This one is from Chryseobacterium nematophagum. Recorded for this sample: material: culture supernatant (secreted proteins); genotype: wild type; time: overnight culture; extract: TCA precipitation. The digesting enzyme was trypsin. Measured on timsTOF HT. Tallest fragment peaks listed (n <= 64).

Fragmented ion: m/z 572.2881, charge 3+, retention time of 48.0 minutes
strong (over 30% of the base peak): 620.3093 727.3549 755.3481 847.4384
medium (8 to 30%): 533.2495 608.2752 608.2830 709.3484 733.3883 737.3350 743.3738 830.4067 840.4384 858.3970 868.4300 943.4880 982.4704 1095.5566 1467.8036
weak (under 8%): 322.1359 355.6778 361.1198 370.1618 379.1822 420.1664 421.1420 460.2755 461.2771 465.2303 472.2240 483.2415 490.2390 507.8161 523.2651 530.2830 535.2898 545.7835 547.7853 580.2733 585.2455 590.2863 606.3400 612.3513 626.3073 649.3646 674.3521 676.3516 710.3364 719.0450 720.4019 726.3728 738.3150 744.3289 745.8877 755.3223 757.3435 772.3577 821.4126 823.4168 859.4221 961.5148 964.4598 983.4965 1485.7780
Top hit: ENHGLGFINIC(cam)EALK
How sure: high, 90%
Could also be: none found
Mods: carbamidomethylation on C11; Formula: C75H119N21O23S; Theoretical neutral mass: 1713.8508 Da; Explained intensity: 66%; Bond coverage: 6 of 14; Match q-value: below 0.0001; Observed mass: 1713.842 Da; Order not fixed by the main ion series: E1-G6, E12-K15
Ion assignments: [(361.1198, "int C(cam)EA"), (420.1664, "b_4-H2O"), (421.1420, "b_4-NH3"), (460.2755, "y_4"), (533.2495, "b_5-H2O"), (545.7835, "y_9-NH3++"), (608.2752, "b_6"), (620.3093, "y_5"), (727.3549, "a_7"), (733.3883, "y_6"), (737.3350, "b_7-H2O"), (738.3150, "b_7-NH3"), (755.3481, "b_7"), (830.4067, "y_7-NH3"), (840.4384, "a_8"), (847.4384, "y_7"), (868.4300, "b_8"), (943.4880, "y_8-NH3"), (964.4598, "b_9-H2O"), (982.4704, "b_9"), (1095.5566, "b_10")]